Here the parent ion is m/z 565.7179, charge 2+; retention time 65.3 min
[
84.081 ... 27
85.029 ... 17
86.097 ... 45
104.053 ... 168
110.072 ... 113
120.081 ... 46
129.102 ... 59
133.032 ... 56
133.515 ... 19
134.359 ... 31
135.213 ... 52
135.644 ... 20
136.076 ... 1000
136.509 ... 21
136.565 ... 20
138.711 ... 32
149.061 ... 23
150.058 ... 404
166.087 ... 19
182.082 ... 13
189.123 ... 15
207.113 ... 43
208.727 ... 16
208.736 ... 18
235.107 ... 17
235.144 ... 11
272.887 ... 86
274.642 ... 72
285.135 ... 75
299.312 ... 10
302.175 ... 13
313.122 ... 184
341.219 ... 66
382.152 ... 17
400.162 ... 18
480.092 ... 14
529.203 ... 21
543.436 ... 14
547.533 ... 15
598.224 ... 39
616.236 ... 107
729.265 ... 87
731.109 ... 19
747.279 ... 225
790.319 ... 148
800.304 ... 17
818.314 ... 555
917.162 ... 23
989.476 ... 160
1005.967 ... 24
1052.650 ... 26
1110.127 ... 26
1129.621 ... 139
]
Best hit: HFDESMAYM
Probability correct: 0.99
Close rivals: none close
Elemental formula: C49H67N11O16S2 | Calculated mass: 1129.4209 Da | Explained intensity: 73% | Protein's organism: Homo sapiens | Precursor neutral mass: 1129.421 Da
Interpreted peaks: y1 150.058, y2 313.122, b2 285.135, b3 400.162, b4 529.203, b5 616.236, b6 747.279, b7 818.314, b3-H2O 382.152, b5-H2O 598.224, b6-H2O 729.265, b7-H2O 800.304, a7 790.319, AY-CO internal 207.113, AY internal 235.107, Imm-M 104.053, Imm-H 110.072, Imm-F 120.081, Imm-Y 136.076

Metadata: Origin (species): Homo sapiens. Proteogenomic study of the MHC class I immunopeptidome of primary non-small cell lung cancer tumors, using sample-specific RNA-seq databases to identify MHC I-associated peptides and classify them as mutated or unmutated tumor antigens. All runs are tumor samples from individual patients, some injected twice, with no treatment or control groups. Take into account that no protease digestion was applied to these peptides. Spectra from orbitrap.